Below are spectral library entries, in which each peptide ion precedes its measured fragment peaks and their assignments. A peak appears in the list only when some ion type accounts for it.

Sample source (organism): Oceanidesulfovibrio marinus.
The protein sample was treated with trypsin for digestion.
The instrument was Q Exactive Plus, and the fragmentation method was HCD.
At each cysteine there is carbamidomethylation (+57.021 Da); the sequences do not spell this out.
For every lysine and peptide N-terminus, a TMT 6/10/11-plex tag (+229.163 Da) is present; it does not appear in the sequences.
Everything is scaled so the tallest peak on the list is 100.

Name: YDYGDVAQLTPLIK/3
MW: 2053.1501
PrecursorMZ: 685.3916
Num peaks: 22
101.07 11 imm(Q)
136.08 5 imm(Y)
173.06 4 int(GD)
183.15 15 int(PL-CO)
200.10 19 int(AQ)
211.14 12 int(PL)
215.14 7 int(LT)
230.17 10 intact tag
350.25 26 y(4)++
376.27 41 y(1)
400.78 4 y(5)++
489.36 36 y(2)
508.26 6 b(2)
602.44 13 y(3)
671.32 4 b(3)
699.50 100 y(4)
800.54 16 y(5)
843.37 57 b(5)
913.63 5 y(6)
942.44 30 b(6)
1013.48 23 b(7)
1141.54 21 b(8)
P(correct): 99%

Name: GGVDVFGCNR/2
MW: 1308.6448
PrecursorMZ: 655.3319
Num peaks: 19
112.09 13 imm(R-NH3)
120.08 18 imm(F)
158.09 14 y(1)-NH3
175.12 59 y(1)
230.17 71 intact tag
272.14 15 y(2)-NH3
287.19 11 b(1)
344.21 8 b(2)
443.28 12 b(3)
489.19 10 y(4)-NH3
558.31 100 b(4)
646.32 10 precursor-H2O++
646.82 34 precursor-NH3++
653.28 10 y(5)
657.38 27 b(5)
752.35 76 y(6)
804.44 21 b(6)
861.47 15 b(7)
867.38 9 y(7)
P(correct): 99%

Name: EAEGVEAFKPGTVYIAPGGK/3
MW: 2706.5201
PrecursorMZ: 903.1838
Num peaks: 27
230.17 38 intact tag
359.21 18 b(1)
376.27 11 y(1)
430.25 9 b(2)
559.29 16 b(3)
587.37 100 y(4)
616.31 5 b(4)
658.41 44 y(5)
710.40 84 b(9)++
715.38 9 b(5)
771.49 13 y(6)
823.51 7 y(12)++
837.96 13 b(12)++
844.42 11 b(6)
887.49 23 b(13)++
897.18 13 precursor-H2O+++
915.46 7 b(7)
932.56 8 y(14)++
934.55 18 y(7)
969.02 26 b(14)++
997.08 6 y(15)++
1025.57 27 b(15)++
1061.08 33 b(16)++
1075.12 6 y(17)++
1175.17 6 y(19)++
1288.74 28 y(11)
1419.78 6 b(9)
P(correct): 99%

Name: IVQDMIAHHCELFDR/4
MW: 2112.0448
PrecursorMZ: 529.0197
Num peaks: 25
101.07 31 imm(Q)
104.05 54 imm(M)
110.07 85 imm(H)
120.08 51 imm(F)
175.12 71 y(1)
209.10 42 int(AH)
230.17 43 intact tag
244.09 15 int(QD)
315.26 16 a(1)
322.19 17 int(IAH)
343.25 90 b(1)
437.21 26 y(3)
442.32 91 b(2)
488.72 50 y(7)++
550.30 22 y(4)
557.25 45 y(8)++
570.38 23 b(3)
592.77 44 y(9)++
649.31 38 y(10)++
668.38 24 b(4)-NH3
685.41 100 b(4)
714.83 17 y(11)++
816.45 20 b(5)
839.37 40 y(6)
976.43 47 y(7)
P(correct): 99%

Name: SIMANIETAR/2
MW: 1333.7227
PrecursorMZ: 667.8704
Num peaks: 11
158.09 11 y(1)-NH3
175.12 42 y(1)
230.17 100 intact tag
317.20 21 b(1)
347.20 21 y(3)
430.29 15 b(2)
561.32 13 b(3)
658.86 13 precursor-H2O++
746.41 27 b(5)
988.53 13 b(7)
1018.54 11 y(9)
P(correct): 99%

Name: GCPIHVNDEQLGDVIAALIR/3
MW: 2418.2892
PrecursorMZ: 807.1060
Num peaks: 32
110.07 66 imm(H)
175.12 21 y(1)
230.17 10 intact tag
237.13 6 int(HV)
397.71 100 b(5)++
447.22 11 b(2)
447.25 23 b(6)++
472.33 7 y(4)
504.27 18 b(7)++
543.36 16 y(5)
561.78 45 b(8)++
626.30 40 b(9)++
629.36 18 a(4)
656.45 19 y(6)
657.36 68 b(4)
681.82 11 b(10)-NH3++
690.33 58 b(10)++
746.88 14 b(11)++
755.51 20 y(7)
794.42 22 b(5)
801.43 10 precursor-NH3+++
801.77 20 precursor-NH3+++ isotope
832.90 18 b(13)++
870.54 11 y(8)
893.49 8 b(6)
927.56 62 y(9)
1040.65 29 y(10)
1151.69 7 y(11)-NH3
1168.71 14 y(11)
1297.75 12 y(12)
1412.78 7 y(13)
1526.82 19 y(14)
P(correct): 99%